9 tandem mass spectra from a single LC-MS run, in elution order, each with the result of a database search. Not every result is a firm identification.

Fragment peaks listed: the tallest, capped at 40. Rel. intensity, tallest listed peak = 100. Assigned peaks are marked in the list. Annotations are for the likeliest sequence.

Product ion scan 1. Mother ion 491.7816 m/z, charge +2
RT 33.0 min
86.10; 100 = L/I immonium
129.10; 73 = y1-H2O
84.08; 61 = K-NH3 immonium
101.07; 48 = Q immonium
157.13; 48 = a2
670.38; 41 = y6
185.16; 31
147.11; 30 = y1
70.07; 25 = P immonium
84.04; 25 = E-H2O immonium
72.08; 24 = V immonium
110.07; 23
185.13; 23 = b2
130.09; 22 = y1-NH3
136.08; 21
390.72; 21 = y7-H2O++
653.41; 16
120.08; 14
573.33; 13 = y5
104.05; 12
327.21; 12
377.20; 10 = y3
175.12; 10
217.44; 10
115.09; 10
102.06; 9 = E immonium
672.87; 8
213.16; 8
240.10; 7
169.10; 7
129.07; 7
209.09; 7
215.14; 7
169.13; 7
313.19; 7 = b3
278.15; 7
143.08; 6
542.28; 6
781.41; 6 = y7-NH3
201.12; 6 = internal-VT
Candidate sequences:
- ALQPPVTEK | 0.99
Modifications: none
Precursor mass error: -0.9 ppm
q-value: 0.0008
From protein: Nuclear pore complex protein Nup214 (Nup214, Q80U93)
Residues whose order the peaks leave open: A1-L2, P5-V6, T7-E8

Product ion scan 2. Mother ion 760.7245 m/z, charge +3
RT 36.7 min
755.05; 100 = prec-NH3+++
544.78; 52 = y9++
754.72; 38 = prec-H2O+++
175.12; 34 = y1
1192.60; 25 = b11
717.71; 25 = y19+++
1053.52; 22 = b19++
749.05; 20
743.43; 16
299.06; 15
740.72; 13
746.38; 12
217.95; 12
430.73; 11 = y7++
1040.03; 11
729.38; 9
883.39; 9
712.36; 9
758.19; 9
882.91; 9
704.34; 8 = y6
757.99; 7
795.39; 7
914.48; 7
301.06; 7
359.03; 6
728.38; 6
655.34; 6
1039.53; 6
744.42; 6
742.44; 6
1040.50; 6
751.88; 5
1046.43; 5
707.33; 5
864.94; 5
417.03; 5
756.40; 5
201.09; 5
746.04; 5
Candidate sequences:
- EGIHVRLSGQDVERGTFSHR | 0.60

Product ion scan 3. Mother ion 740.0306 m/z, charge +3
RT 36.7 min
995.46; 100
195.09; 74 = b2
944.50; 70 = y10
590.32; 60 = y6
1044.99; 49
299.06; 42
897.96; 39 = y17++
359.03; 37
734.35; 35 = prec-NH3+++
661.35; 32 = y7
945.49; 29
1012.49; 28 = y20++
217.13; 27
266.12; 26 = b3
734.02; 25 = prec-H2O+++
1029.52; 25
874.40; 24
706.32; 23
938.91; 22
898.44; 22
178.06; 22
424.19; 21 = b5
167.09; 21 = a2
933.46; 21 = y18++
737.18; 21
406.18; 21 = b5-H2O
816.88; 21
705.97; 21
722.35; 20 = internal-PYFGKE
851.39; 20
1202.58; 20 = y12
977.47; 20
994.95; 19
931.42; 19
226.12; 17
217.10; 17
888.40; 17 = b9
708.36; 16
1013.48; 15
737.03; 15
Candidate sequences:
- GHASAPYFGKEEPSVAPTSTGK | 0.90
Modifications: none
Precursor mass error: -0.1 ppm
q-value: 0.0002
From protein: NADH dehydrogenase [ubiquinone] 1 alpha subcomplex assembly factor 2 (Ndufaf2, Q3TLI6)
Residues whose order the peaks leave open: G1-H2, P6-G9, P13-V15, P17-K22

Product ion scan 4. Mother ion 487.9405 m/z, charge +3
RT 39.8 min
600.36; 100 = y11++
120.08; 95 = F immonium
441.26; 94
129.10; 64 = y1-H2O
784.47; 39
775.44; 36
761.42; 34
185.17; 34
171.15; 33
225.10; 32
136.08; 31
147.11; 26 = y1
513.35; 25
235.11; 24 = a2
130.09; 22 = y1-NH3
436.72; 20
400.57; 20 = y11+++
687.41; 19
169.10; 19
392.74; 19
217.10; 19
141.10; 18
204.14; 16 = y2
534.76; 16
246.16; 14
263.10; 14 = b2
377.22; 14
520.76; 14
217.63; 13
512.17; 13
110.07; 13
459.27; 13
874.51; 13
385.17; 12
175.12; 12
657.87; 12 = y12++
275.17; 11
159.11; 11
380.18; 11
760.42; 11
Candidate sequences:
- FDPVRVDITSKGK | 0.90
Modifications: none
Precursor mass error: +0.6 ppm
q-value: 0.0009
From protein: Endoplasmic reticulum membrane protein complex subunit 7 (Emc7, Q9EP72)
Residues whose order the peaks leave open: P3-K11

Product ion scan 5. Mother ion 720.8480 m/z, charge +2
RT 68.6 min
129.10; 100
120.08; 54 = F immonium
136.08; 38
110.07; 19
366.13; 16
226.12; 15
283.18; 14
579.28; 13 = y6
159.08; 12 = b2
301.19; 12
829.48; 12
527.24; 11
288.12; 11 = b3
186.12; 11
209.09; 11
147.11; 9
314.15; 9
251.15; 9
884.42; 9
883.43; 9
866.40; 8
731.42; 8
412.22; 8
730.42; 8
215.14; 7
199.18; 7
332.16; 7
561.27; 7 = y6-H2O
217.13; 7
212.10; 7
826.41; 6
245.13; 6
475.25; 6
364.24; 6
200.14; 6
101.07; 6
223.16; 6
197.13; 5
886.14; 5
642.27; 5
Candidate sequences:
- SAELSSTSVPFSAAS | 0.60

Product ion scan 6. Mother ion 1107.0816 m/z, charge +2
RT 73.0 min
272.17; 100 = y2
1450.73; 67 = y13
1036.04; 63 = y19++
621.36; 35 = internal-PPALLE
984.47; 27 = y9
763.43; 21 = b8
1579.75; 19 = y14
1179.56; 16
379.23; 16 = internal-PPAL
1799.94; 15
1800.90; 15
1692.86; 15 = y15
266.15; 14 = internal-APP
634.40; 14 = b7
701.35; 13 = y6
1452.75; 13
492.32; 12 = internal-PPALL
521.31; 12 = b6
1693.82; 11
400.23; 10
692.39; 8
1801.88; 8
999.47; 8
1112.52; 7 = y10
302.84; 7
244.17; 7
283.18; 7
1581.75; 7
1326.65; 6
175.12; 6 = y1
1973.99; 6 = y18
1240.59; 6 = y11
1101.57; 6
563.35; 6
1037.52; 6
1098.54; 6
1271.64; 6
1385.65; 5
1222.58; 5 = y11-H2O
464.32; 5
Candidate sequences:
- AAPPALLEPLQQPADVSQDPR | 0.99
Modifications: none
Precursor mass error: -0.1 ppm
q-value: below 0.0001
From protein: Mediator of RNA polymerase II transcription subunit 25 (Med25, Q8VCB2)
Residues whose order the peaks leave open: P4-L6, P9-L10, P13-D15, V16-D19

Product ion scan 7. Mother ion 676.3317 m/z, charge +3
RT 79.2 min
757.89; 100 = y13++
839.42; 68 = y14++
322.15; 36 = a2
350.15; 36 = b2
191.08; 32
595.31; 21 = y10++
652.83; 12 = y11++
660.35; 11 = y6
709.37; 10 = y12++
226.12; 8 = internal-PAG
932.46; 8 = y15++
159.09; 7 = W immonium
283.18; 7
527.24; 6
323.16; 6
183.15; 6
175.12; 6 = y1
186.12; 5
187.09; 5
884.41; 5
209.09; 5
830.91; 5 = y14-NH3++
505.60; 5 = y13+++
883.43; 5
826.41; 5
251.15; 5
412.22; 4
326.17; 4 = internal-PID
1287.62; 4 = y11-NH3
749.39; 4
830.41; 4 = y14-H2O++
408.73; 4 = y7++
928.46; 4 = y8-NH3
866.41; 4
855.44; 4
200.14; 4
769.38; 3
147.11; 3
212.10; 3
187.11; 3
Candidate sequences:
- YWYPIDMLERPPAGYR | 0.99
Modifications: none
Precursor mass error: -1.9 ppm
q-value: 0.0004
From protein: HECT domain E3 ubiquitin protein ligase 4 (Hectd4, E9Q2E4)
Residues whose order the peaks leave open: M7-E9, P11-Y15

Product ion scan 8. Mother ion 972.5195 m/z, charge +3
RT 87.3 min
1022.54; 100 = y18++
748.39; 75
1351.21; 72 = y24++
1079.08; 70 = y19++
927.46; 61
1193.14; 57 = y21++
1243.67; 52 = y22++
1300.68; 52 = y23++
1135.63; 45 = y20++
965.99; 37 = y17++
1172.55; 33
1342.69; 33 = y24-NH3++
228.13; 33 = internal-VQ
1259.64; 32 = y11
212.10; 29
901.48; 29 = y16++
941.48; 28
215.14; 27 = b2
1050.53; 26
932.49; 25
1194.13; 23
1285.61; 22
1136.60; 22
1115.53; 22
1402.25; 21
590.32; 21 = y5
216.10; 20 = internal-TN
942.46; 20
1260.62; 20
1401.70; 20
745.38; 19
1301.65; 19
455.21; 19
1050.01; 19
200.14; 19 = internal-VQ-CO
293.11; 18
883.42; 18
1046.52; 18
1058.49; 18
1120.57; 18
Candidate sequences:
- LTTNTDLILEVLRSSPMVQVDEKGEK | 0.90
Modifications: none
Precursor mass error: +1.6 ppm
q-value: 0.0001
From protein: La-related protein 4 (Larp4, Q8BWW4)
Residues whose order the peaks leave open: L1-T2, V11-S15, P16-D21, E22-K26

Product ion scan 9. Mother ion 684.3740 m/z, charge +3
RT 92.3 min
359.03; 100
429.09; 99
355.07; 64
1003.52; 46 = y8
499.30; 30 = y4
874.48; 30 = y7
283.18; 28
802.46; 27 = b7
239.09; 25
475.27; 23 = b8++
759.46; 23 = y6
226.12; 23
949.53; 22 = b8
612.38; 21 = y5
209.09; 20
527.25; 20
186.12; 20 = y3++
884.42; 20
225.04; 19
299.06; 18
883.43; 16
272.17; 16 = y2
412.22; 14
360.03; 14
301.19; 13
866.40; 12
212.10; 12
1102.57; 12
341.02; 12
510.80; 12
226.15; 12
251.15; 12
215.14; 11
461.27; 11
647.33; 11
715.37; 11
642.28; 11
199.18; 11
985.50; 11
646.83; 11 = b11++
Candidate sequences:
- KARGFLEFVEDFIQVPR | 0.99
Modifications: none
Precursor mass error: +0.1 ppm
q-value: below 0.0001
From protein: RNA-binding protein FXR1 (Fxr1, Q61584)
Residues whose order the peaks leave open: K1-E7, P16-R17

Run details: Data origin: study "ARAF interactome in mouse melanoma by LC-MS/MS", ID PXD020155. The sample under study is from Mus musculus. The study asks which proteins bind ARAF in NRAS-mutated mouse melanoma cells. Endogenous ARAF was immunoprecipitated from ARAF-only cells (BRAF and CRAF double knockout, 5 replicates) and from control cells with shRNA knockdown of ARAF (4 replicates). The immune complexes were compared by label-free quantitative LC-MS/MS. The peptides come from proteins digested with trypsin. Acquisition: HCD on Q Exactive HF-X.